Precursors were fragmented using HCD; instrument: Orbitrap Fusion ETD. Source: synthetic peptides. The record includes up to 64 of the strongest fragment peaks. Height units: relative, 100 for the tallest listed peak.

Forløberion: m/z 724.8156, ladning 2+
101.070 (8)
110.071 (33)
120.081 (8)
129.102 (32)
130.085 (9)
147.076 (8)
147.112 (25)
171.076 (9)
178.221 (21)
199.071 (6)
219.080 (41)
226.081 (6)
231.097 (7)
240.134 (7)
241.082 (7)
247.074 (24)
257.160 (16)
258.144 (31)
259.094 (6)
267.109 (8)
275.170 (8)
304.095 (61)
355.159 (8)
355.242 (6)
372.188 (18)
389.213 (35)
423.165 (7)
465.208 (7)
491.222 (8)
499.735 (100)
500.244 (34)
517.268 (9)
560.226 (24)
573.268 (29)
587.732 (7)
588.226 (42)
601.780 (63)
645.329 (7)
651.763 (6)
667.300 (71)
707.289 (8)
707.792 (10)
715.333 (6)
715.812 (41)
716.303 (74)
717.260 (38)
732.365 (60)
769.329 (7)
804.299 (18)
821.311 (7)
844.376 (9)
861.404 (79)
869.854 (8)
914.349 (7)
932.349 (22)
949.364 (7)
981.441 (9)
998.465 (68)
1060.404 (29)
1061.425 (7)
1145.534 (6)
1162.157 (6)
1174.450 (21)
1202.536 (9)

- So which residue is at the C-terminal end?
  Lysine [K].

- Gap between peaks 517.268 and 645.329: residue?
  The difference is 128.061, which corresponds to glutamine (Q), residue mass 128.059.

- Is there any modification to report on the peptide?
  No modification to report.

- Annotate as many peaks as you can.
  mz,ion
101.070,Q immonium
110.071,H immonium
120.081,F immonium
129.102,y1-H2O+
130.085,y1-NH3+
147.112,y1+
219.080,a2+
247.074,b2+
257.160,y2-H2O+
258.144,y2-NH3+
267.109,int(HE)
275.170,y2+
304.095,b3+
372.188,y3-NH3+
389.213,y3+
491.222,y8-NH3++
499.735,y8++
500.244,y4-NH3+
517.268,y4+
560.226,a5+
573.268,y9++
587.732,b10++
588.226,b5+
601.780,y10++
645.329,y5+
651.763,b11++
667.300,y11++
715.333,y6-NH3+
715.812,parent-H2O++
716.303,parent-NH3++
717.260,b6+
732.365,y6+
804.299,b7+
844.376,y7-NH3+
861.404,y7+
914.349,b8-H2O+
932.349,b8+
981.441,y8-NH3+
998.465,y8+
1060.404,b9+
1061.425,b9+ M+1
1145.534,y9+
1174.450,b10+
1202.536,y10+

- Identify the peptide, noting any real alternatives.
  DMGFHESQQNQK
Probability correct: 99%

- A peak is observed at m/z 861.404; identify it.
  The annotation at m/z 861.404 is y7+, which stands for the last 7 residues (ESQQNQK), charge 1+.